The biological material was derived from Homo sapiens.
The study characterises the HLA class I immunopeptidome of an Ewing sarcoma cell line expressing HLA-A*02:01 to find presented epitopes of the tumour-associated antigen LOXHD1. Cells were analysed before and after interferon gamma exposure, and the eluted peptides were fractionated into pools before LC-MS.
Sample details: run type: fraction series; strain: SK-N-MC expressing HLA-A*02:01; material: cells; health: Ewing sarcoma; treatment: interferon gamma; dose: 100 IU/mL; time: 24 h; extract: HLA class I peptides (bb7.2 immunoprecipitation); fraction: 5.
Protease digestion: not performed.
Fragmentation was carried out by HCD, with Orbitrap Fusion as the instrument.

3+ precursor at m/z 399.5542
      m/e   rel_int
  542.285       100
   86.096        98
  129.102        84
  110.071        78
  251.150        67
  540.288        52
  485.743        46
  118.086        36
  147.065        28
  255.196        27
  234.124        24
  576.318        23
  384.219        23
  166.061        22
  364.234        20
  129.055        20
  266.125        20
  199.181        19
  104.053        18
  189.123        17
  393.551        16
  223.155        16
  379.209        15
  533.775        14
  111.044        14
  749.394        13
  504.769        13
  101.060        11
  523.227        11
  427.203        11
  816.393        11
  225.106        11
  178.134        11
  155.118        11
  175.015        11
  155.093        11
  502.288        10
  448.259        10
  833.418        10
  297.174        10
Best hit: LLHQEGAKMAV
Probability correct: 99%
Lower-ranked matches: none found
Modifications: none
Chemical formula: C52H89N15O15S
Calculated mass: 1195.6383 Da
Matched intensity: 67%
Cleavages seen: 7 of 10
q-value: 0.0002
Source protein: Catenin beta-1 (CTNNB1, P35222)
Protein positions: 263-273
Species: Homo sapiens
Precursor neutral mass: 1195.641 Da
Order not shown by the fragments: Q4-E5, G6-A7, K8-M9
Fragment annotation: imm. L/I (86.096), imm. M (104.053), imm. H (110.071), y_1 (118.086), y_2 (189.123), a_2 (199.181), int(LH-CO) (223.155), int(LH) (251.150), int(HQ) (266.125), b_3 (364.234), int(LHQ) (379.209), parent-H2O+++ (393.551), y_4 (448.259), y_9++ (485.743), b_9++ (504.769), y_10-NH3++ (533.775), b_10++ (540.288), y_10++ (542.285), y_6 (576.318), b_7 (749.394), y_8-NH3 (816.393), y_8 (833.418)